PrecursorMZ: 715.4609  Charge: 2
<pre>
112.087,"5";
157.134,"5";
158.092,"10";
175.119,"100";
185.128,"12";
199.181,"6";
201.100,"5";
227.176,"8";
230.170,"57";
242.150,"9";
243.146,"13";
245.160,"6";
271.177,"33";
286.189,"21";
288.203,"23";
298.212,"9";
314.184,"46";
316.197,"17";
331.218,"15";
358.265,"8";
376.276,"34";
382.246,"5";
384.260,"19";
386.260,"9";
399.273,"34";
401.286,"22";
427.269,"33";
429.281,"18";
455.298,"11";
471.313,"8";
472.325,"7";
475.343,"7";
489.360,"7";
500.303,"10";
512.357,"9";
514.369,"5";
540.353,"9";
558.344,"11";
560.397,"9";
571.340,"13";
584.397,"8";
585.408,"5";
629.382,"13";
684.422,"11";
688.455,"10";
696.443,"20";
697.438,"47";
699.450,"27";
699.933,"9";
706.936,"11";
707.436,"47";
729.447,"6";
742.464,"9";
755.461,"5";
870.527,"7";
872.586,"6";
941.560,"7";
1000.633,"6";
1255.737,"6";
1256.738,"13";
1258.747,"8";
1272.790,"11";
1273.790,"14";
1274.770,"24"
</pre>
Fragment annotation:
376.276 → y(1)
489.360 → y(2)
560.397 → y(3)
688.455 → y(4)
872.586 → y(6)
1000.633 → y(7)
331.218 → b(1)
558.344 → b(3)
629.382 → b(4)
742.464 → b(5)
870.527 → b(6)
941.560 → b(7)
358.265 → y(1)-H2O
230.170 → intact tag
Putative peptide: [+229.1629]-TVQAIQAIK[+229.1629] [99%]
Elemental formula: C59[13C]8H118N14[15N]2O17; Theoretical neutral mass: 1428.9070 Da; Bond coverage: 8 of 8; Taxon: Synechococcus sp.; Observed mass: 1428.907 Da; Cleavage: one end was not made by the enzyme; Order not fixed by the main ion series: none

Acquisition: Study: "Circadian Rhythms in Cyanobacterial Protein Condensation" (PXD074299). The biological source of the sample is Synechococcus elongatus PCC 7942 = FACHB-805. Experimental condition: strain: PCC 7942; time: dusk; extract: soluble supernatant fraction. For digestion, trypsin was used. Precursors were fragmented using HCD; instrument: Orbitrap Fusion Lumos.